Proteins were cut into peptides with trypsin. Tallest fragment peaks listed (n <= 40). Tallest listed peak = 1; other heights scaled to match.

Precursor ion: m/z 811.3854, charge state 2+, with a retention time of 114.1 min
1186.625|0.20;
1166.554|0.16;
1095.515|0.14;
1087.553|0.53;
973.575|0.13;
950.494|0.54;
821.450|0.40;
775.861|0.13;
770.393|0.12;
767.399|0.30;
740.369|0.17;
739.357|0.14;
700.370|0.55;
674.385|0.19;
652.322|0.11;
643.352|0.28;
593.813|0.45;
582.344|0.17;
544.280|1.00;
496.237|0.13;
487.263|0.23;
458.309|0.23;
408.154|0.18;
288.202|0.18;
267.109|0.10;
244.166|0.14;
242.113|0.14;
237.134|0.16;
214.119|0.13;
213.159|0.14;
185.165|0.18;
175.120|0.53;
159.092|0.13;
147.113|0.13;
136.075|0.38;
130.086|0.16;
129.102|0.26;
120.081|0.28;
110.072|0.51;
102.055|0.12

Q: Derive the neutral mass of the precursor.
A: Neutral mass: 1620.756 Da; formula: (m/z − 1.00728) × 2.

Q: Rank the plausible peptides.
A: AC[Trioxidation]NVVHEFTDAVIR [fairly confident]

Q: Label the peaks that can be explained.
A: 102.055: imm(E) | 110.072: imm(H) | 120.081: imm(F) | 175.120: y1 | 185.165: internal VI-28 | 213.159: internal VI | 214.119: internal NV | 237.134: internal VH | 267.109: internal HE | 288.202: y2 | 458.309: y4 | 544.280: y9^2 | 593.813: y10^2 | 643.352: y11^2 | 674.385: y6 | 700.370: y12^2 | 775.861: y13^2 | 821.450: y7 | 950.494: y8 | 1087.553: y9 | 1186.625: y10

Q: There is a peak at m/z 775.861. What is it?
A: The annotation at m/z 775.861 is y13^2, which stands for the last 13 residues (CNVVHEFTDAVIR), charge 2+.

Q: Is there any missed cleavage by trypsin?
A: No.

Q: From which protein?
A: Leukotriene-B4 omega-hydroxylase 3 (Cyp4f14, Q9EP75), residues 259 to 272.

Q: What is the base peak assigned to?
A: It is y9^2 at m/z 544.280: the last 9 residues (HEFTDAVIR), charge 2+.